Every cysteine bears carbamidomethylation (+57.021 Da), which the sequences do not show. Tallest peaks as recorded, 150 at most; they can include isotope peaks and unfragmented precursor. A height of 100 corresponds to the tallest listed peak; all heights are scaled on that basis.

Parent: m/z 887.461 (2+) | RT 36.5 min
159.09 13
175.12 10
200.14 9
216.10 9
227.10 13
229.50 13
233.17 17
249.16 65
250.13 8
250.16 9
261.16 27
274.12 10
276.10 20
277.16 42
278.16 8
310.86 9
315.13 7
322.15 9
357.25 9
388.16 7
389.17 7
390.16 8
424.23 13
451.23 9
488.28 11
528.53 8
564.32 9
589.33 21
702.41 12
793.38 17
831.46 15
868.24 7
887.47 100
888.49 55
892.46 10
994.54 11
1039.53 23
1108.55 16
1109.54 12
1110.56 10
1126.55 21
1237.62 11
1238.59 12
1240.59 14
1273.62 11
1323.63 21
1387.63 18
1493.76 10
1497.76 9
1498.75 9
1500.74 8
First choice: YIFLENYELTNINK
Match confidence: 0.99
PTMs: none; Monoisotopic mass: 1772.8985 Da; Bonds covered: 10 of 13; Precursor neutral mass: 1772.907 Da
Annotated peaks:
| m/z | ion |
|---|---|
| 249.16 | a2 |
| 250.16 | a2 isotope |
| 261.16 | y2 |
| 277.16 | b2 |
| 278.16 | b2 isotope |
| 424.23 | b3 |
| 488.28 | y4 |
| 589.33 | y5 |
| 702.41 | y6 |
| 831.46 | y7 |
| 994.54 | y8 |
| 1108.55 | y9 |
| 1237.62 | y10 |
| 1497.76 | y12 |

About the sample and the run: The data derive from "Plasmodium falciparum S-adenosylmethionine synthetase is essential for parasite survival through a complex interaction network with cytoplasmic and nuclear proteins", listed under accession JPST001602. Biotin labelling (50 µM); streptavidin bead enrichment; SP3 tryptic digestion; nanoLC on HSS-T3 C18 with a 40-min gradient; Orbitrap Exploris 480 positive-mode DDA Top10; label-free quantification in MaxQuant; three technical replicates. Recorded for this sample: organism: Plasmodium falciparum; strain: NF54; extract: streptavidin pull-down of biotinylated proteins; method: nanoLC-MS/MS Orbitrap Exploris 480 DDA positive mode. The digestion used trypsin. Fragmentation | HCD.